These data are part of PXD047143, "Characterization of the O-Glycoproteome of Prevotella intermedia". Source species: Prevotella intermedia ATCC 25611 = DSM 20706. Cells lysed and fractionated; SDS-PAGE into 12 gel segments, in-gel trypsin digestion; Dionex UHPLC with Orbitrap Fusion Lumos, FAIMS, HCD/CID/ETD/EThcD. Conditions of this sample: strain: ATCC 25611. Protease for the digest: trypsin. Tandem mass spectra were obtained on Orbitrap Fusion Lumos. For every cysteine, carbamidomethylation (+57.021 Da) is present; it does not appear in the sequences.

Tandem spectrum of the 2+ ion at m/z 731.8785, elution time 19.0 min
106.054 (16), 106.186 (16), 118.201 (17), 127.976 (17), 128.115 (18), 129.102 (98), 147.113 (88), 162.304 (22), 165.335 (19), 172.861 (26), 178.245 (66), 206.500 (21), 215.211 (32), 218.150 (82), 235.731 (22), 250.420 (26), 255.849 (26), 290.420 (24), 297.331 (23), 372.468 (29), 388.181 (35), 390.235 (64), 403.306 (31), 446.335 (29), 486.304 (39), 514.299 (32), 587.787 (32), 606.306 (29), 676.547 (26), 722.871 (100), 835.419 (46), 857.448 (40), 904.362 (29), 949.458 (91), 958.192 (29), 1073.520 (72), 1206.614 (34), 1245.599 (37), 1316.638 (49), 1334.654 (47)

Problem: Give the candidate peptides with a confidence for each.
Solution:
1. KGASGINSAATDTAAK [0.99]

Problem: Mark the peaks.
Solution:
parent-H2O++	722.871
y1-H2O	129.102
y10	949.458
y1	147.113
y2	218.150
b12	1073.520
y4	390.235
b15	1316.638
y15	1334.654
y9	835.419
b10	857.448
a6	486.304
b14	1245.599
b6	514.299
b13++	587.787
y6	606.306

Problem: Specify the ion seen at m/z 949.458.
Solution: m/z 949.458, ion y10, the last 10 residues (NSAATDTAAK), charge 1+.